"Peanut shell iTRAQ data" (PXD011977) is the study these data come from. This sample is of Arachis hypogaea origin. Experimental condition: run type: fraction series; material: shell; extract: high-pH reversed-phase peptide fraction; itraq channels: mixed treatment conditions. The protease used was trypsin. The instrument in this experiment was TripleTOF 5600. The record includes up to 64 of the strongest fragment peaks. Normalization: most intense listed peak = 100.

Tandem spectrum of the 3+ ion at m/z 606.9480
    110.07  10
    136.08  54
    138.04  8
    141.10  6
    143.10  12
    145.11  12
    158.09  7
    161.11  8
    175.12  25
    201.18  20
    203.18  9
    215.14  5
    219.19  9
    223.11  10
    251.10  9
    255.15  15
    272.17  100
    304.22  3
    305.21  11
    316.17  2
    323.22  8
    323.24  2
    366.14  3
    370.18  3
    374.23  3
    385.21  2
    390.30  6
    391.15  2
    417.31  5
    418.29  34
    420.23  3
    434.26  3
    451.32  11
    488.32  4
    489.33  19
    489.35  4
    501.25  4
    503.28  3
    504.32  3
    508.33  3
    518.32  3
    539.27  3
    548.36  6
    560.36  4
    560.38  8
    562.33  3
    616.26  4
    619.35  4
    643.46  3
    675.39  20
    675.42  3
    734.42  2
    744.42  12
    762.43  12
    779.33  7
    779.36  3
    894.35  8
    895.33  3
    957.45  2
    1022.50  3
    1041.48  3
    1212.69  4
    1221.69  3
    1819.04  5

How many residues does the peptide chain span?
Residues: 13.

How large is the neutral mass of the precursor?
Subtract 1.00728 from the m/z and multiply the result by 3: 1817.822 Da.

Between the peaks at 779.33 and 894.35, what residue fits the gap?
Spacing 115.02 -> aspartate (D), residue mass 115.03.

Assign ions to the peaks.
ion	m/z
y1 +R	175.12
y2 +P	272.17
y4 +ND	501.25
y5 +D	616.26
y6 +Y	779.33
y7 +D	894.35
b1 +(+304.21)-I	418.29
b2 +A	489.33
b3 +A	560.38
b4 +D	675.39
b5 +S	762.43
y1-NH3	158.09
y2-NH3	255.15
b5-H2O	744.42
b7-H2O	1022.50
a1	390.30
internal-SY-CO	223.11
internal-SY	251.10
imm(Y)	136.08
intact tag	305.21

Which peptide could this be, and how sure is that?
  (+304.21)-IAADSYDYDNDPR, 99%

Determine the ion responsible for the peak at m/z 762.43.
The ion b5 gives the peak at m/z 762.43; it corresponds to the first 5 residues (IAADS), charge 1+.

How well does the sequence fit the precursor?
Theoretical m/z 606.9531; mass error -8.4 ppm.